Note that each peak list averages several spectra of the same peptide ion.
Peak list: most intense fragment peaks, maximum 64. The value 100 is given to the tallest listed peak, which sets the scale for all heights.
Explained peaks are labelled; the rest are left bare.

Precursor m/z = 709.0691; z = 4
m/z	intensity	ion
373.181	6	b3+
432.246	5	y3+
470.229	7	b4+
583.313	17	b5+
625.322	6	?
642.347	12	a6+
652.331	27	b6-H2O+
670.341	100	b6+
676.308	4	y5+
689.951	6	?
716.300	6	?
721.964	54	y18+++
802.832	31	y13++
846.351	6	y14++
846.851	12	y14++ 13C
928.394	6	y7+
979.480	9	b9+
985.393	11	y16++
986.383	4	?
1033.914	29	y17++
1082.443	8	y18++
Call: RSEPLSPPDYSPSFESEHDEDERK - 0.99
Theoretical neutral mass: 2832.2475 Da; Share of listed intensity explained: 94%

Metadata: Taxon: Zea mays. Tandem mass spectra were obtained by CID.